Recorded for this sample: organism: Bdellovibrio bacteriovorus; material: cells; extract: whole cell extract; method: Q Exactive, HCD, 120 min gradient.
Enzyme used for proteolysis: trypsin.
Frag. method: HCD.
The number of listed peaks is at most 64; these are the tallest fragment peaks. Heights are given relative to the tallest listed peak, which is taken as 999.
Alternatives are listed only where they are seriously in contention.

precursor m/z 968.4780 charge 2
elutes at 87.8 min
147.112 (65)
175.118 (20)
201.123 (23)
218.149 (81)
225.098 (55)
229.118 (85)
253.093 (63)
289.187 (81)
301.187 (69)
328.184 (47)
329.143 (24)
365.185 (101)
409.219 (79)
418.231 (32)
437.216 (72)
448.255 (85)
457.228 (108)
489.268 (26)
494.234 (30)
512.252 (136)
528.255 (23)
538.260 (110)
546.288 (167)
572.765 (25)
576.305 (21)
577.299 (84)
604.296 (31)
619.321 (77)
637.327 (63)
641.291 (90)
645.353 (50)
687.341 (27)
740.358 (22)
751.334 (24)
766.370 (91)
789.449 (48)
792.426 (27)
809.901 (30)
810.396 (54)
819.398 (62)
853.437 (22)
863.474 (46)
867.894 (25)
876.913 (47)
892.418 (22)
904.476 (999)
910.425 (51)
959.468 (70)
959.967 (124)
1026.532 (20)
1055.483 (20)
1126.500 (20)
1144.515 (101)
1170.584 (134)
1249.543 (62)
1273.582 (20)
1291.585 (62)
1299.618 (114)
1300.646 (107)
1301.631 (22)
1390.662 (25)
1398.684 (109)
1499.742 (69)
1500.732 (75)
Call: AIDHTVEGSYAFVGAEAAK, 99%
Formula: C86H130N22O29; Explained intensity: 52%; Backbone bonds with an ion: 14 of 18; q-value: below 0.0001; Source protein: Ribonuclease Y 1 (rny1, Q6MNQ3); Protein positions: 374-392; Observed mass: 1934.941 Da
Ions assigned:
| m/z | ion |
|---|---|
| 147.112 | y1 |
| 201.123 | y2-NH3 |
| 218.149 | y2 |
| 225.098 | int(DH-CO) |
| 229.118 | int(ID) |
| 253.093 | int(DH) |
| 289.187 | y3 |
| 329.143 | int(GAEA) |
| 409.219 | a4 |
| 418.231 | y4 |
| 437.216 | b4 |
| 489.268 | y5 |
| 538.260 | b5 |
| 546.288 | y6 |
| 572.765 | b11^2+ |
| 619.321 | b6-H2O |
| 637.327 | b6 |
| 645.353 | y7 |
| 766.370 | b7 |
| 792.426 | y8 |
| 809.901 | y16-H2O^2+ |
| 810.396 | y16-NH3^2+ |
| 863.474 | y9 |
| 867.894 | y17-NH3^2+ |
| 892.418 | b9-H2O |
| 910.425 | b9 |
| 959.468 | p-H2O^2+ |
| 959.967 | p-NH3^2+ |
| 1026.532 | y10 |
| 1055.483 | b10-H2O |
| 1126.500 | b11-H2O |
| 1144.515 | b11 |
| 1170.584 | y12 |
| 1273.582 | b12-H2O |
| 1291.585 | b12 |
| 1299.618 | y13 |
| 1390.662 | b13 |
| 1398.684 | y14 |
| 1499.742 | y15 |
| 1500.732 | b15-H2O |